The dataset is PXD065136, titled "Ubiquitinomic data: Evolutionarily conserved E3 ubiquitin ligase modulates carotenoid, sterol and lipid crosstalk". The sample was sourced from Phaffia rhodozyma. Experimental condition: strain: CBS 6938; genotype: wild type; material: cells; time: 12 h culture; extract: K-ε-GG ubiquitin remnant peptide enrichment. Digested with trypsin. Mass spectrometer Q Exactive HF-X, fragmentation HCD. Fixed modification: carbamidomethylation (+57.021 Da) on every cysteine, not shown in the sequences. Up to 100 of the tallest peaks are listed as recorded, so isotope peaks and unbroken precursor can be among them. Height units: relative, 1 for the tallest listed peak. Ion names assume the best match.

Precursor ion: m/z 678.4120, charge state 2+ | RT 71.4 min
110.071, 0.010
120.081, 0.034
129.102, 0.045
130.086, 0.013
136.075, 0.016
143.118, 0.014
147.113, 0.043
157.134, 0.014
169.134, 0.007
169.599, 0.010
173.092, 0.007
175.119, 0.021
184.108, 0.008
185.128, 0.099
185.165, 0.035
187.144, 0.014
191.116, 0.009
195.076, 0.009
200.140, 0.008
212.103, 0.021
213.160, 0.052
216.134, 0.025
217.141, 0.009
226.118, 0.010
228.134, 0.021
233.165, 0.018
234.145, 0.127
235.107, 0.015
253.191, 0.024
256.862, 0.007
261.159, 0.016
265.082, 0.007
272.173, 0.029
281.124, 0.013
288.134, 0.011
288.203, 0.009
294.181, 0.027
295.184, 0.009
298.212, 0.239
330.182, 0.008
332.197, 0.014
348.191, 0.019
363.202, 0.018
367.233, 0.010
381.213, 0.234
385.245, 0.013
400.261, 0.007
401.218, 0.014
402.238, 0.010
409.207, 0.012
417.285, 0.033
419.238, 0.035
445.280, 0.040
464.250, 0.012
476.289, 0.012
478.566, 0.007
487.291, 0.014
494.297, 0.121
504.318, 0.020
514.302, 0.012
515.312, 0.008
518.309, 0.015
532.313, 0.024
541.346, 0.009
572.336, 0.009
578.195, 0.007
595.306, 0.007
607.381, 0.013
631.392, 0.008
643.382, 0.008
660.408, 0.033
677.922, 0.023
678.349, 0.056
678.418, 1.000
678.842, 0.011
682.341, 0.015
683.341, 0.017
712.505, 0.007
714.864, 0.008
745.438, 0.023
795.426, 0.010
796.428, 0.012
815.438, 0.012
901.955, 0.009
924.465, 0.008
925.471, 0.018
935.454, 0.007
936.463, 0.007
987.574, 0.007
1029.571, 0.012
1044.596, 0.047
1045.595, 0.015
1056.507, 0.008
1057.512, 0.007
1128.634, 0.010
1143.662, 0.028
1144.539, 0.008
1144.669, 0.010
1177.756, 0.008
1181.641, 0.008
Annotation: {"120.081": "F immonium", "175.119": "y1", "185.165": "a2", "213.160": "b2", "272.173": "y2", "419.238": "y3", "494.297": "y7++", "518.309": "y4", "572.336": "y9++", "631.392": "y5", "745.438": "y6", "987.574": "y7", "1044.596": "y8", "1045.595": "y8 iso1", "1143.662": "y9", "1144.669": "y9 iso1"}
Proposed sequence: VLVGK[GG]NLVFPR (very strong, 99%)
Modified residues: a diglycine remnant of ubiquitin on K5 | Elemental formula: C63H106N18O15 | Mass error: +0.7 ppm | Matched intensity: 15% | Bonds covered: 9 of 10 | Protein: Uncharacterized protein (A0A0F7SGG0) | Protein positions: 75-85 | Protein's organism: Phaffia rhodozyma | Order not fixed by the main ion series: V1-L2
Likely co-fragmented peptide: NPSMEISSVDFK (2+, m/z 677.32): y1 147.113, b2 212.103, y2 294.181, y3 409.207, y5 595.306, y6 682.341, y7 795.426, y8 924.465